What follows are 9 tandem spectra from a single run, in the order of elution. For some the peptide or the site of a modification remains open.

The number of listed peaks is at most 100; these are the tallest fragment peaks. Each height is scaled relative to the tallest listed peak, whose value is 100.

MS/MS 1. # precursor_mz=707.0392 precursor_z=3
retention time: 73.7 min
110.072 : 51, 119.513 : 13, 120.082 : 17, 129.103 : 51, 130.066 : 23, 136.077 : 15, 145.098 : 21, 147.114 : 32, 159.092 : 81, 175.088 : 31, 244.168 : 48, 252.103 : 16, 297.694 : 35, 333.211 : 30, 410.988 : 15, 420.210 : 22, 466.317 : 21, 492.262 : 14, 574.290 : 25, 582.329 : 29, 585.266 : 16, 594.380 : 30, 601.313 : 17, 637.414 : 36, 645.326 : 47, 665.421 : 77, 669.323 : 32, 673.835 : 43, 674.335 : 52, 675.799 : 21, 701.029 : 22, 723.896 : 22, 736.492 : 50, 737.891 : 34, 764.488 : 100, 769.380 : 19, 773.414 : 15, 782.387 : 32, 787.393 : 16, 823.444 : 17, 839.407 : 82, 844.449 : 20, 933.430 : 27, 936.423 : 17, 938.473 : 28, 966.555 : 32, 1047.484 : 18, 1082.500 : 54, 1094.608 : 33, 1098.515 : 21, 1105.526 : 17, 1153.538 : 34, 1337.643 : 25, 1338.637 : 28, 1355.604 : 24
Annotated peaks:
147.114,y_1
244.168,y_2
574.290,y_5
645.326,y_6
782.387,y_7
839.407,y_8
420.210,y_8^2+
1082.500,y_10
1153.538,y_11
1355.604,y_12
466.317,b_4
594.380,b_5
297.694,b_5^2+
665.421,b_6
333.211,b_6^2+
764.488,b_7
966.555,b_8
1094.608,b_10
737.891,b_13^2+
773.414,b_14^2+
938.473,b_17^2+
129.103,y_1-18
637.414,a_6
736.492,a_7
701.029,p-18^3+
110.072,imm. H
159.092,imm. W
Ranking:
  RIPVQAVW(+15.99)AGWGHASENPK (0.90)

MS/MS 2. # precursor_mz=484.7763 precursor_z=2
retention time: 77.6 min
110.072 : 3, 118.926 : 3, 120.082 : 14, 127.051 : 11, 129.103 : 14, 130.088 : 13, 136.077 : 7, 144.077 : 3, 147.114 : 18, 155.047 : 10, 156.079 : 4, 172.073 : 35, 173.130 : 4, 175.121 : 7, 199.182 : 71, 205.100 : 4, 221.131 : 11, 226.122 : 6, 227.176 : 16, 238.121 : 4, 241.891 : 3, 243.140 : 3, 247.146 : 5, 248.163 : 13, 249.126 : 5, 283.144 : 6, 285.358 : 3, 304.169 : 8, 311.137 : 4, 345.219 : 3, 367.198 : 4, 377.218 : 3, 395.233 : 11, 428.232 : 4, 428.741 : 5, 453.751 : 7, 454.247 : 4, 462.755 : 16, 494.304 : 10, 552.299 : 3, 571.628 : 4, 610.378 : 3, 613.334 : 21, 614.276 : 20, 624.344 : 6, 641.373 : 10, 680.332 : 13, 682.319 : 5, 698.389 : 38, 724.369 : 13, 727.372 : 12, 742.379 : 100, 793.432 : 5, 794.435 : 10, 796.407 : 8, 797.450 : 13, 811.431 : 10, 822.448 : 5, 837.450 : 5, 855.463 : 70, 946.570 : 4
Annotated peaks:
147.114,y_1
248.163,y_2
345.219,y_3
742.379,y_6
855.463,y_7
428.232,y_7^2+
227.176,b_2
624.344,b_5
822.448,b_7
129.103,y_1-18
130.088,y_1-17
724.369,y_6-18
837.450,y_7-18
199.182,a_2
247.146,FV internal
120.082,imm. F
Ranking:
  IIEFVPTK with a sodium ion in place of a proton (+21.982 Da); the site is not settled (0.90)

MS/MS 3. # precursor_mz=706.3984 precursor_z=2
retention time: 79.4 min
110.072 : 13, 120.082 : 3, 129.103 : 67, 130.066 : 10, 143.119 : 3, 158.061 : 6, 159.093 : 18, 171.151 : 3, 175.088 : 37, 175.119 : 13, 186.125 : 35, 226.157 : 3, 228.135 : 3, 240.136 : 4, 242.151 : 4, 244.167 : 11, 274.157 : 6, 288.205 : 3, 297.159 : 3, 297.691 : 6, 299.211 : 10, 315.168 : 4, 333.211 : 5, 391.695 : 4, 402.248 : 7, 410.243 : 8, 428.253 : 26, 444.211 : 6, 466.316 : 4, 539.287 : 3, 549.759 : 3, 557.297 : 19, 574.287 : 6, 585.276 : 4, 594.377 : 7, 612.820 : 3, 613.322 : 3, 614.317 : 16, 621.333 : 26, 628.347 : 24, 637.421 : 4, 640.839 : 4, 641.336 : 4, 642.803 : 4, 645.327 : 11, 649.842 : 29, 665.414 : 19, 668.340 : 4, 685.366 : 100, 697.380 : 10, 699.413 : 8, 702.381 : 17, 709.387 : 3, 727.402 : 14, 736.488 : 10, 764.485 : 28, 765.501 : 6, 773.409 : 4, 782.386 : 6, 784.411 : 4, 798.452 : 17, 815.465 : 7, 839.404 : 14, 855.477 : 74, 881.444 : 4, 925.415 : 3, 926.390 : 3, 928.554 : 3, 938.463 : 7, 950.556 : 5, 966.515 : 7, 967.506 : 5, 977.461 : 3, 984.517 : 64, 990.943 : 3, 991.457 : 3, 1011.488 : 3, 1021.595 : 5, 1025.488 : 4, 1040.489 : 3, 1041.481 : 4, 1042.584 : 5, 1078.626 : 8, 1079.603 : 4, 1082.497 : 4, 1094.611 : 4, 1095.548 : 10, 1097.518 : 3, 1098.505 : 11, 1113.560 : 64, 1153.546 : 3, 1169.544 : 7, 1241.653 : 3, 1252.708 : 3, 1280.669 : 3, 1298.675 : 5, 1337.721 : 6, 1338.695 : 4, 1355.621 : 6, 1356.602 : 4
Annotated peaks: no assignments
Ranking: unassigned

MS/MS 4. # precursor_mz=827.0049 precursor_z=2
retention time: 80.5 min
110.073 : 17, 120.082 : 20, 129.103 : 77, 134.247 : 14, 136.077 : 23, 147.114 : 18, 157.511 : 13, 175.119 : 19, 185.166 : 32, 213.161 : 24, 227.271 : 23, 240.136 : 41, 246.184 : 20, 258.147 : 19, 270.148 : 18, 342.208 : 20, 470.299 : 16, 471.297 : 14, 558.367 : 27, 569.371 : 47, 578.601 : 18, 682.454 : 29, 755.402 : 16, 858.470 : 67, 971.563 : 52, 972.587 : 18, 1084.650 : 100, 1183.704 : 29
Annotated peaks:
147.114,y_1
246.184,y_2
558.367,y_6
858.470,y_9
971.563,y_10
1084.650,y_11
1183.704,y_12
213.161,b_2
342.208,b_3
470.299,b_4
569.371,b_5
682.454,b_6
129.103,y_1-18
185.166,a_2
240.136,EK-18 internal
258.147,EK internal
Ranking:
  VIEKVLIANN(+0.98)GIAAVK (0.95)

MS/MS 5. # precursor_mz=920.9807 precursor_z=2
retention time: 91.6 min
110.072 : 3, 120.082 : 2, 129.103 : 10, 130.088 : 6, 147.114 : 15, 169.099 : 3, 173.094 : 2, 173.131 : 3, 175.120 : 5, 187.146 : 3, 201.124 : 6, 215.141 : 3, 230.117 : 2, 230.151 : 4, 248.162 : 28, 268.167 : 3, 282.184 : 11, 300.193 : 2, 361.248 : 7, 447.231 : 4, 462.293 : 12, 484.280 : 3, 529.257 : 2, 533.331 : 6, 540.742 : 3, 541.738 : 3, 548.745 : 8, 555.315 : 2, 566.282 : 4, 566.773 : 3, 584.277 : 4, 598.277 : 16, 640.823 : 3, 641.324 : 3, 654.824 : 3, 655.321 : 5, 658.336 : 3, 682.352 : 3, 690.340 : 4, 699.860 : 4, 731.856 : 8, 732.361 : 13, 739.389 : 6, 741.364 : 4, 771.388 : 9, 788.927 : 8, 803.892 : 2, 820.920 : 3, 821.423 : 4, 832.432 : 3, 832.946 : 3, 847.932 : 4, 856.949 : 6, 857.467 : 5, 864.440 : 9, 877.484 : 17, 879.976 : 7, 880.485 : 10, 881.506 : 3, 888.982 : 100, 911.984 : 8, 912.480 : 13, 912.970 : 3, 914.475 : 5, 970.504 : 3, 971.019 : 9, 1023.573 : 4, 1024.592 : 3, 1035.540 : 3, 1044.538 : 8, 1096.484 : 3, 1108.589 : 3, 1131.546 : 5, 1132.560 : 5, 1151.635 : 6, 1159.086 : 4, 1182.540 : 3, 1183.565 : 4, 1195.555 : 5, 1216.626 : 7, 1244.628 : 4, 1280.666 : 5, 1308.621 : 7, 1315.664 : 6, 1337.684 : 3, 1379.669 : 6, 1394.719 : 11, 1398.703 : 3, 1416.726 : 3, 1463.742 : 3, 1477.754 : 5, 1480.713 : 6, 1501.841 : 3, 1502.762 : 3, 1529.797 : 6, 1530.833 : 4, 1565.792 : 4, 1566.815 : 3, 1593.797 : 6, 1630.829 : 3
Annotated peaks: no assignments
Ranking: no reliable match

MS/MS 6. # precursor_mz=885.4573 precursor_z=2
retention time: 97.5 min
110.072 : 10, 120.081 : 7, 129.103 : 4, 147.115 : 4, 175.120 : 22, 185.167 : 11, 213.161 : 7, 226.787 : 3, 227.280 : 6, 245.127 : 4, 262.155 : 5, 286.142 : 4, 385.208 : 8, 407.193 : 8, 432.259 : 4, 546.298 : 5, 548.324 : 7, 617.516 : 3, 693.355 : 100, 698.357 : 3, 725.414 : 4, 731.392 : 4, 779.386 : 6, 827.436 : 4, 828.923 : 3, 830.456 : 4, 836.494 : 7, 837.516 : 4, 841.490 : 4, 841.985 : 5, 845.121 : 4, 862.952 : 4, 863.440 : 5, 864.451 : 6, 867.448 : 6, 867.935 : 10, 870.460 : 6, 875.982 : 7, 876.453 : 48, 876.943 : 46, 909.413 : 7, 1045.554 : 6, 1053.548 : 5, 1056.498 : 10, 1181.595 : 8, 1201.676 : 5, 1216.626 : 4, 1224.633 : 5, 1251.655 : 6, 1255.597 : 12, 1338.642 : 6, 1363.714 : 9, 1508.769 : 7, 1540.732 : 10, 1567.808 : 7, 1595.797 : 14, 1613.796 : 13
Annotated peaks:
175.120,y_1
262.155,y_2
432.259,y_4
546.298,y_5
1363.714,y_12
779.386,y_14^2+
828.923,y_15^2+
213.161,b_2
407.193,b_4
1224.633,b_11
1338.642,b_12
1508.769,b_14
1595.797,b_15
245.127,y_2-17
1540.732,y_14-17
185.167,a_2
1567.808,a_15
876.453,p-18^2+
876.943,p-17^2+
120.081,imm. F
Ranking:
  IVGDLAQFMVQNGLSR + a sodium ion in place of a proton (+21.982 Da) (site open) (0.35)
  anything else (0.65)

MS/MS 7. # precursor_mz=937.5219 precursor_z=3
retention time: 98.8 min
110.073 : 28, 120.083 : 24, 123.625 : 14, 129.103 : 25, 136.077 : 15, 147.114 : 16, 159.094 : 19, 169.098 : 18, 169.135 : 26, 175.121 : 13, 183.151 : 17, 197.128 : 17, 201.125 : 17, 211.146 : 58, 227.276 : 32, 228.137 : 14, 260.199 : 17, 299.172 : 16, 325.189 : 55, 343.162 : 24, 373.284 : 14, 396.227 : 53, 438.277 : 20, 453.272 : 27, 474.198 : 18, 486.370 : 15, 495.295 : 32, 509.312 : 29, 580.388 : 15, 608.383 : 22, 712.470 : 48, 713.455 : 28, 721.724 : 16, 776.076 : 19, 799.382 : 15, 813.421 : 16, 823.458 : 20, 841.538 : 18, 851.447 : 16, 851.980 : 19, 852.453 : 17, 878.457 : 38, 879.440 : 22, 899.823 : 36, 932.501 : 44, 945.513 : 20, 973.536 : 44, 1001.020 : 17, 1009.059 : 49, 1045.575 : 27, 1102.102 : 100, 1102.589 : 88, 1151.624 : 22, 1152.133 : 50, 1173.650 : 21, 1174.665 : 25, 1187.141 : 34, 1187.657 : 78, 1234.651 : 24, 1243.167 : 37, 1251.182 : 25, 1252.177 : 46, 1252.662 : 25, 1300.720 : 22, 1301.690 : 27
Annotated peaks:
147.114,y_1
260.199,y_2
373.284,y_3
486.370,y_4
712.470,y_6
851.980,y_15^2+
973.536,y_17^2+
1009.059,y_18^2+
1102.102,y_19^2+
1151.624,y_20^2+
1187.141,y_21^2+
1251.182,y_22^2+
1300.720,y_23^2+
211.146,b_2
438.277,b_4
509.312,b_5
608.383,b_6
129.103,y_1-18
183.151,a_2
580.388,a_6
299.172,VQA internal
325.189,PVQ internal
396.227,PVQA internal
453.272,LPEL internal
495.295,PVQAV internal
110.073,imm. H
159.094,imm. W
1152.133,y_20^2+ 13C
Ranking:
  IPVQAVWAGWGH(+57.02)ASENPKLPELLLK (0.30)
  IPVQAVWAGWGHASE(+57.02)NPKLPELLLK (0.20)
  IPVQAVWAGWGHASENPK(+57.02)LPELLLK (0.20)
  anything else (0.30)
Positional isomers that this scan does not fully resolve.

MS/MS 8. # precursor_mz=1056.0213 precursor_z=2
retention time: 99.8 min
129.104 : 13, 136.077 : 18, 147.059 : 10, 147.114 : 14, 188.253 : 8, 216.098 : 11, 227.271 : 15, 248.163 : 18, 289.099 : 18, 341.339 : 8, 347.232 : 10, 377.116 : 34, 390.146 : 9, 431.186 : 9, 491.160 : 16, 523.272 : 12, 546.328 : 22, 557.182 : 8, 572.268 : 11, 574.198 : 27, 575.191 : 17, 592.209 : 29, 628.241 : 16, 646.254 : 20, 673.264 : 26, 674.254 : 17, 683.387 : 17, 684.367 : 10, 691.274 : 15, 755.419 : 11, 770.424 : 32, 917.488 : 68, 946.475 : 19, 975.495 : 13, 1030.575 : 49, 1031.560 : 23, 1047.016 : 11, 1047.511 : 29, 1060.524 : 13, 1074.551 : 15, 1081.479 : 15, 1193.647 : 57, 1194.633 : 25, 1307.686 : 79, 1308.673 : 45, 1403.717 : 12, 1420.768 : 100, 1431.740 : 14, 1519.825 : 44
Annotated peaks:
147.114,y_1
248.163,y_2
347.232,y_3
546.328,y_5
683.387,y_6
770.424,y_7
917.488,y_8
1030.575,y_9
1193.647,y_10
1307.686,y_11
1420.768,y_12
1519.825,y_13
377.116,b_3
491.160,b_4
592.209,b_5
691.274,b_6
1081.479,b_9
129.104,y_1-18
574.198,b_5-18
673.264,b_6-18
674.254,b_6-17
1047.016,p-18^2+
1047.511,p-17^2+
216.098,NT internal
136.077,imm. Y
Ranking:
  (+43.01)-SDMNTVLNYIFSHAQVTK (0.80)
  anything else (0.20)

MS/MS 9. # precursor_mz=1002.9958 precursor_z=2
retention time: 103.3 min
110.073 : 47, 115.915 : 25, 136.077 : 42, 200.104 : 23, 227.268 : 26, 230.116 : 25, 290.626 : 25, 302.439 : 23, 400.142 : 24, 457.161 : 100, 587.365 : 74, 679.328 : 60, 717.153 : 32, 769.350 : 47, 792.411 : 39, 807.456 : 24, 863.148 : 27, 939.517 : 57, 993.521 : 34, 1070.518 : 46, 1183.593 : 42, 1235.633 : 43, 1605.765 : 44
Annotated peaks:
679.328,y_5
792.411,y_6
1070.518,y_8
1183.593,y_9
1605.765,y_13
200.104,b_2
136.077,imm. Y
Ranking:
  AQSLGTTYIYDIPEMFR (0.90)

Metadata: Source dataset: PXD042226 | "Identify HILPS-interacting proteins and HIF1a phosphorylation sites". Derived from Homo sapiens. Conditions of this sample: material: RNA pull-down eluate; treatment: bait: biotinylated antisense HILPS RNA (control). Digestion enzyme: trypsin. Measured on Q Exactive (HCD).